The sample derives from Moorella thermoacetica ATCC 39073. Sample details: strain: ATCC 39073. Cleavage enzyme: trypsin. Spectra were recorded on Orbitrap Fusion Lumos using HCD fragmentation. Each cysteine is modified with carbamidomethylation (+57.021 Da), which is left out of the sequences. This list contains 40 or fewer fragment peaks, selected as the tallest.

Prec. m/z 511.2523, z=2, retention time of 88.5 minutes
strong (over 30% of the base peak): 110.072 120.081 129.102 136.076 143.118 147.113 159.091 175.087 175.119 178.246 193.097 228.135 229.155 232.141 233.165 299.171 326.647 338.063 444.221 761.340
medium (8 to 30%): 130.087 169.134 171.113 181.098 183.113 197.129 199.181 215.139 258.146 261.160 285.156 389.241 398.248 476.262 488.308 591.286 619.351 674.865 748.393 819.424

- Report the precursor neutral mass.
  Multiplying (m/z − 1.00728) by 2 gives a neutral mass of 1020.490 Da.

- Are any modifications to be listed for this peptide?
  Modifications to report: none.

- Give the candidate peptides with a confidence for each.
  FLWMPDGR
ID confidence: confident

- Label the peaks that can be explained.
  175.119: y1 +R; 232.141: y2 +G; 444.221: y4 +PD; 761.340: y6 +WM; 261.160: b2 +FL; 233.165: a2; 120.081: immonium F; 159.091: immonium W

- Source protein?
  Predicted sulfurylase large subunit, molybdopterin cytosine dinucleotide biosynthesis (Moth_2006, Q2RGY7), residues 41 to 48 (shared; other genes: 2).

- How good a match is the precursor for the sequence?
  We calculate m/z 511.2498, so the error is +4.8 ppm.

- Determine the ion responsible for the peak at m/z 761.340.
  The peak at m/z 761.340 is y6: the last 6 residues (WMPDGR), charge 1+.